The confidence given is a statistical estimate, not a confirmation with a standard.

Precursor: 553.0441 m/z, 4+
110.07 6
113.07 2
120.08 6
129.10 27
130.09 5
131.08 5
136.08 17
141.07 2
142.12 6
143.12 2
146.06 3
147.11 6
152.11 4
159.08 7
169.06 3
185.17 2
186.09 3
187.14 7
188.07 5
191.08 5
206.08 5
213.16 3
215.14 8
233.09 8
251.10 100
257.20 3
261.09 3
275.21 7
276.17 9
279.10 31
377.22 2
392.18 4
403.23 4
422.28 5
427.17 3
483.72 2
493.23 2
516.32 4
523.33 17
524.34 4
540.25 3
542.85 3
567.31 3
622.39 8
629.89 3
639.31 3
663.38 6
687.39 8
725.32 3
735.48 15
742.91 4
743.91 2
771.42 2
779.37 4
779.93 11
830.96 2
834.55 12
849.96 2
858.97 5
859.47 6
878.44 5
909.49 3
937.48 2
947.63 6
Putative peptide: DYLTGTGQDSSHLVLVTFKK
Confidence: 0.99
Other possibilities: none in contention
Precursor mass error: +2.1 ppm
Explained intensity: 80%
Bonds covered: 15 of 19
Protein match: WD repeat and coiled-coil-containing protein (WDCP, Q9H6R7)
Taxon: Homo sapiens
Measured neutral mass: 2208.147 Da
Stretches of unproven order: D1-Y2, G5-T6, G7-Q8
Annotation:
147.11 y1
275.21 y2
422.28 y3
523.33 y4
622.39 y5
735.48 y6
834.55 y7
947.63 y8
542.85 y9++
629.89 y11++
687.39 y12++
779.93 y14++
858.97 y16++
909.49 y17++
279.10 b2
392.18 b3
493.23 b4
129.10 y1-H2O
130.09 y1-NH3
257.20 y2-H2O
742.91 y13-NH3++
771.42 y14-NH3++
849.96 y16-H2O++
261.09 b2-H2O
251.10 a2
131.08 int TG-CO
141.07 int TG-H2O
159.08 int TG
185.17 int LV-CO
186.09 int GQ
187.14 int LT-CO
213.16 int LV
215.14 int LT
276.17 int FK
377.22 int TFK
110.07 imm H
120.08 imm F
136.08 imm Y
859.47 y16++ isotope

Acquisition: Taxonomy: Homo sapiens. Peptides were generated by digestion with trypsin. Fragmented using HCD.